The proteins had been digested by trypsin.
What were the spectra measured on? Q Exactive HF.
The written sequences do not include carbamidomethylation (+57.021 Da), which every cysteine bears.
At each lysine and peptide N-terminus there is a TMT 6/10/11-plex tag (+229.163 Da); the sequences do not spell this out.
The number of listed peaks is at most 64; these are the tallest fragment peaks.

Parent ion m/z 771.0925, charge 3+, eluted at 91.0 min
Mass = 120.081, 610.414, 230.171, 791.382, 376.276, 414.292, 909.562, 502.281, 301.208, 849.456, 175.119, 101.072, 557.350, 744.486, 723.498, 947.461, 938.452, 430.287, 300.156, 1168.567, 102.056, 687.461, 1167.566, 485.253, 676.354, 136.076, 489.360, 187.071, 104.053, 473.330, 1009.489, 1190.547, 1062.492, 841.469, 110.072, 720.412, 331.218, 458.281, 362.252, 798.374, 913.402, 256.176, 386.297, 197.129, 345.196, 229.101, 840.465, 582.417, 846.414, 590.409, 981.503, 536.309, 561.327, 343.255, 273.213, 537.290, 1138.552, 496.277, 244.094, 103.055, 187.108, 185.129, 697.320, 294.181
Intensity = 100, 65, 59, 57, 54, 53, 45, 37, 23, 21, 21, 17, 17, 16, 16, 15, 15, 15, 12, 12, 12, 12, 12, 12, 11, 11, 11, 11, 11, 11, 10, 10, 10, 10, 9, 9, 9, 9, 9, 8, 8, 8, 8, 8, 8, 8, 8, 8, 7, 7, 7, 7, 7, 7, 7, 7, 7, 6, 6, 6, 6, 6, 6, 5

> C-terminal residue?
R, arginine.

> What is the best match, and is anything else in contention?
AIPVLADVLQDTSQEPMVR [99%]

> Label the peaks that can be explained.
175.119: y1 +R, 502.281: y4 +PMV, 846.414: y7 +SQE, 947.461: y8 +T, 1062.492: y9 +D, 1190.547: y10 +Q, 301.208: b1 +A, 414.292: b2 +I, 610.414: b4 +PV, 723.498: b5 +L, 909.562: b7 +AD, 256.176: y2-H2O, 485.253: y4-NH3, 273.213: a1, 386.297: a2, 582.417: a4, 300.156: LAD internal, 496.277: PVLAD internal, 101.072: Imm-Q, 102.056: Imm-E, 104.053: Imm-M, 230.171: tag ion
Likely co-fragmented peptide: TVMDDFAQFLDTCCK (3+), giving 376.276: y1, 430.287: b2, 536.309: y2, 561.327: b3, 676.354: b4, 791.382: b5, 938.452: b6, 1009.489: b7